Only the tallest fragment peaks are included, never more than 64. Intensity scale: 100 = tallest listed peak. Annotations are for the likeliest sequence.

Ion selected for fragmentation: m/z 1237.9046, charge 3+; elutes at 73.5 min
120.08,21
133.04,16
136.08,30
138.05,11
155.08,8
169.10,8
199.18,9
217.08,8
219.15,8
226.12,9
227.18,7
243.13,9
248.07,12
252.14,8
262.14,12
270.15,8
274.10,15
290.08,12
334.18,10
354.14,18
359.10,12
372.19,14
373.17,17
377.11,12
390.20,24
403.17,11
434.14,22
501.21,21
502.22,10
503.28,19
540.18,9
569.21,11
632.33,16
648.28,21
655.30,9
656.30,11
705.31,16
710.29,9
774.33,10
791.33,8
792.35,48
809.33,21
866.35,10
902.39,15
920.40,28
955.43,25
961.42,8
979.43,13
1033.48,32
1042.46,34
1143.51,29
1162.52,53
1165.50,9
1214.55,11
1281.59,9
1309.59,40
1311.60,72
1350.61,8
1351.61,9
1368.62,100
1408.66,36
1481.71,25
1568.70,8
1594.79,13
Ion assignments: {"262.14": "y(2) +DK", "390.20": "y(3) +Q", "503.28": "y(4) +I", "632.33": "y(5) +E", "955.43": "y(7) +YC[Carbamidomethyl]", "1042.46": "y(8) +S", "1143.51": "y(9) +T", "1214.55": "y(10) +A", "1311.60": "y(11) +P", "656.30": "y(11)²⁺", "1368.62": "y(12) +G", "1481.71": "y(13) +I", "1594.79": "y(14) +L", "217.08": "b(2) +TD", "354.14": "b(3) +H", "501.21": "b(4) +F", "648.28": "b(5) +F", "920.40": "b(8) +GSQ", "1033.48": "b(9) +L", "1162.52": "b(10) +E", "1309.59": "b(11) +F", "655.30": "b(11)²⁺", "1408.66": "b(12) +V", "1568.70": "b(13) +C[Carbamidomethyl]", "372.19": "y(3)-H2O", "373.17": "y(3)-NH3", "1350.61": "y(12)-H2O", "902.39": "b(8)-H2O", "1281.59": "a(11)", "155.08": "int GP", "169.10": "int PA", "199.18": "int IL-CO", "226.12": "int GPA", "227.18": "int IL", "243.13": "int LE", "248.07": "int C[Carbamidomethyl]S", "252.14": "int PAT-H2O", "270.15": "int PAT", "274.10": "int SEG", "290.08": "int C[Carbamidomethyl]E", "334.18": "int GYI", "359.10": "int C[Carbamidomethyl]SE-H2O", "377.11": "int C[Carbamidomethyl]SE", "403.17": "int C[Carbamidomethyl]EI", "434.14": "int C[Carbamidomethyl]SEG", "540.18": "int SYC[Carbamidomethyl]E", "120.08": "immonium F", "133.04": "immonium C(cam)", "136.08": "immonium Y"}
Top hit: TDHFFGSQLEFVC[Carbamidomethyl]SEGYILIGPATSYC[Carbamidomethyl]EIQDK
ID confidence: 0.99
Alternative assignments: none
Modified residues: carbamidomethylation on C13 and carbamidomethylation on C27
Molecular formula: C166H243N39O54S2
Precursor error: +0.3 ppm
Explained intensity: 83%
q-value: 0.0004
Organism: Zalophus californianus
Residues the ladder does not order: T1-D2, G6-Q8, S14-I18, Y26-C27, D31-K32

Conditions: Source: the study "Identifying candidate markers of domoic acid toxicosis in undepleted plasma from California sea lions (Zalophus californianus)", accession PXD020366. Sample: Zalophus californianus. Sample conditions: material: plasma, undepleted. Digestion of the proteins employed trypsin. The data come from Orbitrap Fusion Lumos.